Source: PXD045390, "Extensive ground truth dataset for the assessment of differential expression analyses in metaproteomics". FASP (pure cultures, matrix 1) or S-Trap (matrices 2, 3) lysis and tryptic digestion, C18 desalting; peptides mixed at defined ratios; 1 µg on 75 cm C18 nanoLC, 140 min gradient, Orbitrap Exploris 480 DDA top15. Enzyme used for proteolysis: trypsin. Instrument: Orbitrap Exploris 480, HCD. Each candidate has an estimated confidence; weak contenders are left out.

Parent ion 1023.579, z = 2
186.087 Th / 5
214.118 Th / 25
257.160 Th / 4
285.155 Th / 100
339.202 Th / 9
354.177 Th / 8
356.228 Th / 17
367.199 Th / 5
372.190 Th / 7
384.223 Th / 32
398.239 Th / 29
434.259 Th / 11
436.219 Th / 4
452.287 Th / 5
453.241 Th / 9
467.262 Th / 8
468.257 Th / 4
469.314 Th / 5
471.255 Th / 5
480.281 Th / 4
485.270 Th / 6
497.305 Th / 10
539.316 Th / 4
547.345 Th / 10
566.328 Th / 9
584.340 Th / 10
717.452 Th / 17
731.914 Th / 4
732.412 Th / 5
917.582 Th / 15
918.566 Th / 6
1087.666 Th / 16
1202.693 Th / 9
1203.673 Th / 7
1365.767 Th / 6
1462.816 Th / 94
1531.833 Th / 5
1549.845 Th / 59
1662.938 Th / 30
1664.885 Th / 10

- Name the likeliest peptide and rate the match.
  VNAVLSPYDGLSIGIISSLK
Chance of being right: 0.99

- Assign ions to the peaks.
  b3 285.155; y14 1462.816; y15 1549.845; b4 384.223; y16 1662.938; NAVL internal 398.239; b2 214.118; a4 356.228; y7 717.452; y11 1087.666; y9 917.582; y4 434.259; b5 497.305; y5 547.345; b6 584.340; b6-H2O 566.328; y12 1202.693; y13 1365.767; NA internal 186.087; a5 469.314; y15-H2O 1531.833; b4-NH3 367.199; y14^2+ isotope 732.412; y14^2+ 731.914; a3 257.160; b5-NH3 480.281

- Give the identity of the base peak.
  m/z 285.155 is identified as b3, representing the first 3 residues (VNA), charge 1+.